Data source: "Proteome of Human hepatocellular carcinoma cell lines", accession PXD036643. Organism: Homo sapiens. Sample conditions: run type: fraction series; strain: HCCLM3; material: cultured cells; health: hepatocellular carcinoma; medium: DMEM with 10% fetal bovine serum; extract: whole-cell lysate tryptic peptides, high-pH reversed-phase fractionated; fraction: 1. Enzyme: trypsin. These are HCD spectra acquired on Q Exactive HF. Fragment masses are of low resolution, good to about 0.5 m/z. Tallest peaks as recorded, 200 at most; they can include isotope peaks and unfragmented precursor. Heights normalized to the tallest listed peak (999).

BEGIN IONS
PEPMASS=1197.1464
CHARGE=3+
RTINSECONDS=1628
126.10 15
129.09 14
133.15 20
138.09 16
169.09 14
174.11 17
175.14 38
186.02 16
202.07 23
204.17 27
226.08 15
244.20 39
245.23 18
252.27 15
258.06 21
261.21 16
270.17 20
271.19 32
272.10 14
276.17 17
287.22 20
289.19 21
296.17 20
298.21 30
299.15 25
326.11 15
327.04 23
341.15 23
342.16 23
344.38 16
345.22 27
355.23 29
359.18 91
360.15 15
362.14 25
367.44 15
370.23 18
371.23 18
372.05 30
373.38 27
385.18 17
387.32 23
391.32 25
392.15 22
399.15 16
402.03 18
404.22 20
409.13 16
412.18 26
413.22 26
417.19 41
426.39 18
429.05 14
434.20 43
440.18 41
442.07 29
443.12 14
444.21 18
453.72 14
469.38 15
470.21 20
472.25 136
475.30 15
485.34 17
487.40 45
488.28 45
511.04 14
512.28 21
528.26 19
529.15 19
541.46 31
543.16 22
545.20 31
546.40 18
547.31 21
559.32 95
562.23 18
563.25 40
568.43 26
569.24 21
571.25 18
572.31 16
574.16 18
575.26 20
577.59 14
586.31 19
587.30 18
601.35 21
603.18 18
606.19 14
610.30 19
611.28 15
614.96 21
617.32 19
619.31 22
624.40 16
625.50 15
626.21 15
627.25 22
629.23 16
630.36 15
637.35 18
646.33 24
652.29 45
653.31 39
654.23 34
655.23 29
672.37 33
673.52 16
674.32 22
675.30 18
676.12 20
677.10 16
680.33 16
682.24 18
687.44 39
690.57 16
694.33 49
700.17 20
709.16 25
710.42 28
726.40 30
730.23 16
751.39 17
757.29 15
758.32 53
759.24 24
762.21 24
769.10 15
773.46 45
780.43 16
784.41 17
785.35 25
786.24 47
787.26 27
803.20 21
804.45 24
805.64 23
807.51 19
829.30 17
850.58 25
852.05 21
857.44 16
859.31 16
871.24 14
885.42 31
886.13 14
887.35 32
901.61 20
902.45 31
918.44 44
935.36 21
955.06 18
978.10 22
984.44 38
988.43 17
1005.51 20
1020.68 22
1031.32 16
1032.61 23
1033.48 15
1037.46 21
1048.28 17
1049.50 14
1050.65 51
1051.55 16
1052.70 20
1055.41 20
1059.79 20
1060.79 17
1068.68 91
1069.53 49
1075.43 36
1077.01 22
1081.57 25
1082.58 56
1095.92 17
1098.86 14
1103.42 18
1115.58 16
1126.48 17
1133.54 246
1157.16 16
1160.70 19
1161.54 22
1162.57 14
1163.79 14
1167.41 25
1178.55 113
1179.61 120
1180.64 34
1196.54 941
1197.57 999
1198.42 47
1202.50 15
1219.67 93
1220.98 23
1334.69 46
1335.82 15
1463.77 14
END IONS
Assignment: NSC(cam)QDSEADEETSPGFDEQEDGSSSQTANKPSR - 0.90
Molecular formula: C139H213N43O67S | Precursor error: -3.6 ppm | Matched intensity: 13% | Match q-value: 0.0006 | Species: Homo sapiens | Neutral mass: 3588.417 Da
Labelled peaks: y1 +R (175.14); y3 +PS (359.18); y4 +K (487.40); y5 +N (601.35); y6 +A (672.37); y7 +T (773.46); y8 +Q (901.61); y12 (1219.67); y13 +D (1334.69); y14 +E (1463.77); y17^2 +DEQ (918.44); y19^2 +GF (1020.68); y20^2 +P (1068.68); b2 +NS (202.07); b3 +C(cam) (362.14); b17^2 (935.36); y4-H2O (469.38); b4-H2O (472.25); b6-H2O (674.32); a2 (174.11); y3 M+1 (360.15); y6 M+1 (673.52); y13 M+1 (1335.82)